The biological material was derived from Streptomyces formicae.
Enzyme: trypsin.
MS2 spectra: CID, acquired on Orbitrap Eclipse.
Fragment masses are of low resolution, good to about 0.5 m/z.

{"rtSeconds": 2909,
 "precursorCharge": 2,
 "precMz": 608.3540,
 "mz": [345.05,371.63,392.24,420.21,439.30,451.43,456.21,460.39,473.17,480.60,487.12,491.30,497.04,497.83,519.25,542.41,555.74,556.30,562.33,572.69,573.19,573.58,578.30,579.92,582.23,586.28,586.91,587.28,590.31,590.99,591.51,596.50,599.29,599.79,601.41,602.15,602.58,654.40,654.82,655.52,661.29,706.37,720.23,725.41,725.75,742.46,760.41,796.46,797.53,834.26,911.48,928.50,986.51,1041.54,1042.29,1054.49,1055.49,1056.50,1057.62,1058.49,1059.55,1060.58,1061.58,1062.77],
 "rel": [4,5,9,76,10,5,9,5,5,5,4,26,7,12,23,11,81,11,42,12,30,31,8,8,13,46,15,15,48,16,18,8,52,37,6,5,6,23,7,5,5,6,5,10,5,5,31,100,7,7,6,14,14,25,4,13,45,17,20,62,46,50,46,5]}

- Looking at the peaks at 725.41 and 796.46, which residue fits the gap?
  The peaks are 71.05 apart, matching alanine (A) with residue mass 71.04.

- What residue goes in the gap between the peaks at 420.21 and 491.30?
  The gap amounts to 71.09; the matching residue is alanine (A) at residue mass 71.04.

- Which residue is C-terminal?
  Arginine (R)

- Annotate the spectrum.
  [(796.46, "y8"), (420.21, "b1"), (599.29, "precursor-H2O++"), (562.33, "b3"), (760.41, "b5"), (491.30, "b2"), (1041.54, "b8"), (654.40, "y6"), (928.50, "b7"), (439.30, "y4-NH3"), (725.41, "y7"), (392.24, "a1"), (456.21, "y4"), (797.53, "y8 M+1"), (911.48, "b7-NH3"), (473.17, "b2-H2O"), (742.46, "b5-H2O")]

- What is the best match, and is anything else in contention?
  [TMTpro]-DAAPTPALR
Reliability: firm

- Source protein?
  Aminopeptidase N (KY5_1979c, A0A291Q691), residues 807 to 815.

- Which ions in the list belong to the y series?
  y4, y6, y7 and y8.

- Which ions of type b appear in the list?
  b1, b2, b3, b5, b7 and b8.